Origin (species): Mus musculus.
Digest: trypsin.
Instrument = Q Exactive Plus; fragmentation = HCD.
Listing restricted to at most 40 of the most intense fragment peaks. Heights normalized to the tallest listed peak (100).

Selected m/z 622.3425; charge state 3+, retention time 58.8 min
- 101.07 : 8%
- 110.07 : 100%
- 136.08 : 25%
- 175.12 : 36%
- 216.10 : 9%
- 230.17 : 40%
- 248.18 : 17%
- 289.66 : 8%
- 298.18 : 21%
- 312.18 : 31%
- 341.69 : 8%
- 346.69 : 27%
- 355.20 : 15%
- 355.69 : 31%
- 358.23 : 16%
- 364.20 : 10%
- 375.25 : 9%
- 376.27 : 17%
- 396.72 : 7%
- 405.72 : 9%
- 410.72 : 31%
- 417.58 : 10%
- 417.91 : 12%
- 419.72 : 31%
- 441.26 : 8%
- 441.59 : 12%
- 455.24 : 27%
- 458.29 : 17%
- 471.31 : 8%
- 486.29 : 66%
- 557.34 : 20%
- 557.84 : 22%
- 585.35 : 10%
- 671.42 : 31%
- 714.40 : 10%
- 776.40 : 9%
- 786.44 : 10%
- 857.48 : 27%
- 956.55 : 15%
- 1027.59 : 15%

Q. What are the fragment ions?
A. 101.07 [imm Q], 110.07 [imm H], 175.12 [y_1], 216.10 [internal SQ], 230.17 [cleaved tag], 312.18 [b_4++], 346.69 [b_5-H2O++], 355.69 [b_5++], 358.23 [b_2], 410.72 [b_6-H2O++], 419.72 [b_6++], 455.24 [b_7++], 458.29 [a_3], 486.29 [b_3], 671.42 [y_6], 786.44 [y_7], 857.48 [y_8], 956.55 [y_9], 1027.59 [y_10]

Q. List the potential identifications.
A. [+229.1629]-AGQHSQAVADLQAALR
Conf.: firm

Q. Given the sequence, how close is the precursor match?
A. The calculated m/z equals 622.3445; accordingly, the error equals -3.3 ppm.

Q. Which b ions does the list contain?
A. b2, b3, b4, b5, b6 and b7.

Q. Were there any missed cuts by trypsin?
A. None.